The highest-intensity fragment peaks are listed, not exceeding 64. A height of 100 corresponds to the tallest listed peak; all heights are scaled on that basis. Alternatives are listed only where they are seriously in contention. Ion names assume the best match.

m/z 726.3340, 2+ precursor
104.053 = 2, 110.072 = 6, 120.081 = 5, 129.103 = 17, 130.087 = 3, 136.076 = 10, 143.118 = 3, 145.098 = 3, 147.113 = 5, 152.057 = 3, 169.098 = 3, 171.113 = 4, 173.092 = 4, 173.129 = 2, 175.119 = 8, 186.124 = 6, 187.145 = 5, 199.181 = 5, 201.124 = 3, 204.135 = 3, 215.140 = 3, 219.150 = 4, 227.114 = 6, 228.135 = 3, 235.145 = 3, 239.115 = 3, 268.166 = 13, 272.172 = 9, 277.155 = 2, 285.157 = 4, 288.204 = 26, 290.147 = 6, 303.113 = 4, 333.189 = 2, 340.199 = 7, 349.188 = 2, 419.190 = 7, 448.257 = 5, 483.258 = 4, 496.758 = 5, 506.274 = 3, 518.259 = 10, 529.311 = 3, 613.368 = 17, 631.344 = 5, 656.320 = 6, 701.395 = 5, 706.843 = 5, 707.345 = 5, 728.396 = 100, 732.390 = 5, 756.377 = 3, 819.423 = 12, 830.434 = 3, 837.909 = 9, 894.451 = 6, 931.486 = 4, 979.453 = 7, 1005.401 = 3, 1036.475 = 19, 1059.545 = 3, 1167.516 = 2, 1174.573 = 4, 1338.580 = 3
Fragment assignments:
290.147: y2 +RD
419.190: y3 +E
518.259: y4 +V
631.344: y5 +I
732.390: y6 +T
819.423: y7 +S
979.453: y8 +C[Carbamidomethyl]
1036.475: y9 +G
1167.516: y10 +M
1338.580: y13 +GGG
171.113: b2 +IG
228.135: b3 +G
285.157: b4 +G
143.118: a2
104.053: immonium M
Top candidate: IGGGMGC[Carbamidomethyl]STIVERD (confidence 0.99)
Mods: carbamidomethylation on C7; Mass error: -0.7 ppm; Explained intensity: 20%; Bonds covered: 12 of 13; Order not shown by the fragments: R13-D14

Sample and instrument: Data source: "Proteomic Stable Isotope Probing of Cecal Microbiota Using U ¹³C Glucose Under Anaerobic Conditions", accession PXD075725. Conditions of this sample: organism: mouse cecal microbiota; treatment: 100% U-13C glucose labelling; medium: deoxygenated M9 medium with 0.3 g/L sodium thioglycolate; setting: anaerobic incubation. Proteins were cut into peptides with trypsin. MS2 spectra: HCD, acquired on Orbitrap Fusion Lumos.